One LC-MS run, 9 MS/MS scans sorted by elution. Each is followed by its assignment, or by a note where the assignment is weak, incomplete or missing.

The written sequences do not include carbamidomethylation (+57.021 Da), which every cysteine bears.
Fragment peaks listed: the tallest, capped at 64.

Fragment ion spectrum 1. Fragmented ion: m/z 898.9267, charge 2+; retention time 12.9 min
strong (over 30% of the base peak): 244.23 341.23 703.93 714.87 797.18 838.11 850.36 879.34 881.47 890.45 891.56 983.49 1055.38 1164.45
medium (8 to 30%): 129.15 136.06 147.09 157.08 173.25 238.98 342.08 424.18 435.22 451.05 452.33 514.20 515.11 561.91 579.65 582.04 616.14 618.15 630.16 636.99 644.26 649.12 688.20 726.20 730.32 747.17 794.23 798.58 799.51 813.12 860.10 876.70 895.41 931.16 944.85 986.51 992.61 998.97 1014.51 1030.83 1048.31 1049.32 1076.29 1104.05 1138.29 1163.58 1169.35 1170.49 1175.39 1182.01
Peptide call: ALTNNNN(deam)AGEAEQQPPK
Estimated confidence: 0.45
Other possibilities: ALTNN(deam)NNAGEAEQQPPK, probability 0.20; ALTNNN(deam)NAGEAEQQPPK, probability 0.15; ALTN(deam)NNNAGEAEQQPPK, probability 0.10
The doubt is over which residue is modified.
Identified fragments for the leading candidate:
y_1-H2O: 129.15
y_1: 147.09
a_2: 157.08
y_2: 244.23
y_3: 341.23
b_5: 514.20
y_9: 983.49

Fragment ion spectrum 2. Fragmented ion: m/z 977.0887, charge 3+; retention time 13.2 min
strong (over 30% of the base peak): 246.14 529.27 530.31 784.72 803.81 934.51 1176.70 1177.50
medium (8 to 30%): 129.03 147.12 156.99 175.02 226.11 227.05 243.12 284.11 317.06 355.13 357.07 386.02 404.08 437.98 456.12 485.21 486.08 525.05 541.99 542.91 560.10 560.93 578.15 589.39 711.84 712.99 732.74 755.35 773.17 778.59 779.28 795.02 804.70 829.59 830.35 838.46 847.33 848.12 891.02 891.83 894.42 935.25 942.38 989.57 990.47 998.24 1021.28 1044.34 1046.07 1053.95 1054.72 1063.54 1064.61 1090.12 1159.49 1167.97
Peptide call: SSNN(deam)SSPQMQSSSPSPASSNHANDPADVK
Estimated confidence: 0.45
Other possibilities: SSN(deam)NSSPQMQSSSPSPASSNHANDPADVK, probability 0.40; SSNNSSPQMQ(deam)SSSPSPASSNHANDPADVK, probability 0.10
The doubt is over which residue is modified.
Identified fragments for the leading candidate:
y_1 or a_2: 147.12
b_2: 175.02
y_2: 246.14
b_4: 404.08
y_5: 529.27
y_5 M+1: 530.31
b_6: 578.15
y_14++: 711.84
y_15++: 755.35
y_23+++: 784.72
y_16++: 803.81
y_8: 829.59
b_17++ or y_17-H2O++: 838.46
y_18++: 891.02
b_9 or y_19++: 934.51
y_23++: 1176.70

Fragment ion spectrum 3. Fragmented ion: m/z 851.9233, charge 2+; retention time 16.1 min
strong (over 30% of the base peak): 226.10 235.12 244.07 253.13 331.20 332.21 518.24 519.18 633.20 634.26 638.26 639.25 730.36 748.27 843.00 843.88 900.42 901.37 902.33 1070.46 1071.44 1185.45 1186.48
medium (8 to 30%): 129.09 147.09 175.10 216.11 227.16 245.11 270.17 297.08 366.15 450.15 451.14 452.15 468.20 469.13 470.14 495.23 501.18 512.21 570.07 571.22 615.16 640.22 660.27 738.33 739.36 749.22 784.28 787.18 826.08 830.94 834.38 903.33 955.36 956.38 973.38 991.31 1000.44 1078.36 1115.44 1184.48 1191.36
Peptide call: IRIELSNEN(deam)DQQSR
Estimated confidence: 0.98
Identified fragments:
y_1: 175.10
y_2-H2O: 244.07
b_2-NH3: 253.13
b_2: 270.17
b_3-NH3: 366.15
b_4-NH3: 495.23
y_4-NH3: 501.18
b_4: 512.21
y_4: 518.24
y_4 M+1: 519.18
y_5-H2O: 615.16
y_5: 633.20
y_5 M+1: 634.26
y_6: 748.27
y_6 M+1: 749.22
p-H2O++: 843.00
b_8: 955.36
y_8: 991.31
b_9: 1070.46
b_9 M+1: 1071.44
y_9: 1078.36
b_10: 1185.45
b_10 M+1: 1186.48
y_10: 1191.36

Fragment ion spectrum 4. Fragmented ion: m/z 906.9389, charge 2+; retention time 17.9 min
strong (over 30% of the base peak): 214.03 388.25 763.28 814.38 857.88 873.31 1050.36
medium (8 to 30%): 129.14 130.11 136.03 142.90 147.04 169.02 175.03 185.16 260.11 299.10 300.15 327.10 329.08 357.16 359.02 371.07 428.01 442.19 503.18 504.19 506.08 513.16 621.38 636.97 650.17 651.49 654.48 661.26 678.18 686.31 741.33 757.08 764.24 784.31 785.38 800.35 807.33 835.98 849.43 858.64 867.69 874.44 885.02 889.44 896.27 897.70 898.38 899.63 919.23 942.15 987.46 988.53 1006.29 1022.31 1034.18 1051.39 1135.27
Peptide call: AAALDVHENEPYN(deam)GALK
Estimated confidence: 0.98
Identified fragments:
immonium Y: 136.03
b_2: 142.90
y_1: 147.04
b_3: 214.03
y_2: 260.11
a_4: 299.10
b_4: 327.10
y_4: 388.25
b_5: 442.19
y_5: 503.18
a_6: 513.16
b_7: 678.18
y_12++: 686.31
y_7: 763.28
y_7 M+1: 764.24
y_14++: 800.35
b_8: 807.33
y_15++: 835.98
y_9: 1006.29
b_10: 1050.36
b_10 M+1: 1051.39

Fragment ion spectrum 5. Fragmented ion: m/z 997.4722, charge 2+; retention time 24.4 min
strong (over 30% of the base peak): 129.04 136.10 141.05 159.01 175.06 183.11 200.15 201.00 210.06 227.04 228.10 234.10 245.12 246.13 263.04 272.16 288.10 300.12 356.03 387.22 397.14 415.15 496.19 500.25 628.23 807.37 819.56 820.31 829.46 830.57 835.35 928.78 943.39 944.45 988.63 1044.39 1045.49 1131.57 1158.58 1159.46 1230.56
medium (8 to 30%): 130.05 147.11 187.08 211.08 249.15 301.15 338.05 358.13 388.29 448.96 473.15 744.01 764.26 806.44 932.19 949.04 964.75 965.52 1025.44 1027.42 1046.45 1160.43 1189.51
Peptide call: IWDM(ox)SDANTN(deam)SNQLVLR
Estimated confidence: 0.40
Other possibilities: IWDM(ox)SDANTNSN(deam)QLVLR, probability 0.35; IWDM(ox)SDAN(deam)TNSNQLVLR, probability 0.10; IWDM(ox)SDANTNSNQLVLR with an M+1 precursor, probability 0.05
Identified fragments for the leading candidate:
immonium W: 159.01
y_1: 175.06
a_2: 272.16
y_2: 288.10
b_2: 300.12
y_3: 387.22
y_3 M+1: 388.29
b_3-H2O: 397.14
b_3: 415.15
y_4: 500.25
y_5: 628.23
b_6: 764.26
y_7: 829.46
b_7: 835.35
y_8: 944.45
p-H2O++: 988.63
y_9-H2O: 1027.42
y_9: 1045.49
y_9 M+1: 1046.45
y_10: 1159.46
y_10 M+1: 1160.43
y_11: 1230.56

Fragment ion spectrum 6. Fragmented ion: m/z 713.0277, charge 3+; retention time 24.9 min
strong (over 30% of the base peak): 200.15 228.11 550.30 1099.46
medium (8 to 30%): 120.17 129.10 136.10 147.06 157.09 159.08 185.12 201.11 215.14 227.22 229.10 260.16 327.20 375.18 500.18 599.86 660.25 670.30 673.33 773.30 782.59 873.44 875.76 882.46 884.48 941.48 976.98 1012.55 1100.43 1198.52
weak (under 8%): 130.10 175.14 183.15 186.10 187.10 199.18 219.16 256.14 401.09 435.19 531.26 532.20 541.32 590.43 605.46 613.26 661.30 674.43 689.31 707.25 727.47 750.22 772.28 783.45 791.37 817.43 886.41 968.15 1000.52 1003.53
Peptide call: IAANWQNSN(deam)HNLLEGVDIK
Estimated confidence: 0.60
Other possibilities: IAANWQN(deam)SNHNLLEGVDIK, probability 0.25; IAANWQNSNHN(deam)LLEGVDIK, probability 0.10
The doubt is over which residue is modified.
Identified fragments for the leading candidate:
y_1-H2O: 129.10
y_1: 147.06
a_2: 157.09
immonium W: 159.08
b_2: 185.12
a_3: 228.11
b_3: 256.14
y_2: 260.16
y_3: 375.18
y_5: 531.26
y_6: 660.25
y_12++: 670.30
p-H2O+++: 707.25
y_13++: 727.47
y_7: 773.30
y_14-H2O++: 782.59
y_14++: 791.37
y_15++: 884.48
y_8: 886.41
y_16++: 941.48
y_17++: 976.98
y_18-H2O++: 1003.53
y_18++: 1012.55

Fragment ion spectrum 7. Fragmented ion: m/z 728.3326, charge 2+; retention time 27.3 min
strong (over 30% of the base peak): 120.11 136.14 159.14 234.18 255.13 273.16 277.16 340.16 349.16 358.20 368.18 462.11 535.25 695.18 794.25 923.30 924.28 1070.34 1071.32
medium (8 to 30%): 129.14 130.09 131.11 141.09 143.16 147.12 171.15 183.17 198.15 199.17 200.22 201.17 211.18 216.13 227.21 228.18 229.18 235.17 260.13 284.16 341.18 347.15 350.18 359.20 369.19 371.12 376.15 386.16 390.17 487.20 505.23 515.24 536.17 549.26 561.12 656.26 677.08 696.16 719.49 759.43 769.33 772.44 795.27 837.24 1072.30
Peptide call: GTGGIFEVCWN(deam)SK
Estimated confidence: 0.98
Identified fragments:
immonium F: 120.11
y_1-H2O: 129.14
a_2: 131.11
b_2-H2O: 141.09
y_1: 147.12
b_3-H2O: 198.15
b_3: 216.13
y_2: 234.18
b_4-H2O: 255.13
b_4: 273.16
y_3: 349.16
y_3 M+1: 350.18
a_5: 358.20
b_5-H2O: 368.18
b_5-H2O M+1: 369.19
b_5: 386.16
y_7++: 462.11
b_6-H2O: 515.24
y_4: 535.25
y_5: 695.18
y_5 M+1: 696.16
p-H2O++: 719.49
y_6: 794.25
y_6 M+1: 795.27
y_7: 923.30
y_7 M+1: 924.28
y_8: 1070.34
y_8 M+1: 1071.32

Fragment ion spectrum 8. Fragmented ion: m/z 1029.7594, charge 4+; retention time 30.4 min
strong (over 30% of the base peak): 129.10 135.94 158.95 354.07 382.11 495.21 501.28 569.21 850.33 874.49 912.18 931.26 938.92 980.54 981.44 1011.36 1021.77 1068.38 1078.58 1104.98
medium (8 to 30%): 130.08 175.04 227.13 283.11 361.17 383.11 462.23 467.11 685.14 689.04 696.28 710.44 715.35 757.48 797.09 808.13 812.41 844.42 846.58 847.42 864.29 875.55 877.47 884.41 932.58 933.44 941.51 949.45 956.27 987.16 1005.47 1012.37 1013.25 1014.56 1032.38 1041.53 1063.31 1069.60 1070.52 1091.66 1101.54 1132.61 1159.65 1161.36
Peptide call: ASHAVDEVSDPYNQTETDPVKSEAINSSLWEITLLQK with an M+1 precursor
Estimated confidence: 0.75
Other possibilities: something unlisted, probability 0.25
Identified fragments:
y_1-H2O: 129.10
immonium Y: 135.94
y_4: 501.28
y_6: 715.35
b_14++: 757.48
y_7: 844.42
b_18++: 980.54
b_10: 1011.36
b_10 M+1: 1012.37
b_20++ or y_19++: 1078.58

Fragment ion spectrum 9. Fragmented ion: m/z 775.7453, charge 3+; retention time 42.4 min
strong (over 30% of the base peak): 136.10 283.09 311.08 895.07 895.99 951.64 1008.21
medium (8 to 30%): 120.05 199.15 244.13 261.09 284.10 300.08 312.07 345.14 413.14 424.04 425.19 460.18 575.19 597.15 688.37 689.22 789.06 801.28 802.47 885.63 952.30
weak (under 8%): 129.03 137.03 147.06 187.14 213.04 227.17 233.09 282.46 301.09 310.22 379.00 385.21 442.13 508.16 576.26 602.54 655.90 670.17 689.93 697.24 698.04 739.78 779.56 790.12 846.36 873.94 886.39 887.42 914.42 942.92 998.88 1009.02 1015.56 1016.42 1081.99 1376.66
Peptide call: YFILPDSLPLETLLIDDTPK, carrying a sodium ion in place of a proton (+21.982 Da) at an undetermined site
Estimated confidence: 0.90
Identified fragments:
immonium F: 120.05
y_1-H2O: 129.03
immonium Y: 136.10
y_1: 147.06
y_2-NH3: 227.17
y_2: 244.13
a_2: 283.09
b_2: 311.08
y_3: 345.14
b_3: 424.04
y_4-H2O: 442.13
y_4: 460.18
y_9++: 508.16
y_5: 575.19
b_11++: 655.90
y_6: 688.37
y_12++: 689.22
y_14++: 789.06
y_7: 801.28
y_7 M+1: 802.47
y_15++: 846.36
y_16++: 895.07
y_8: 914.42
y_17++: 951.64
y_18++: 1008.21
y_9: 1015.56
y_9 M+1: 1016.42
y_12: 1376.66

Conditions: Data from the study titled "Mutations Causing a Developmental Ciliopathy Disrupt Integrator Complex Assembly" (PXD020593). The study's record names Drosophila melanogaster and Homo sapiens. Experimental condition: strain: S2. Digestion protease: trypsin. Mass spectrometer used: Orbitrap Fusion. Low-resolution MS/MS; allow 0.5 m/z on fragment masses.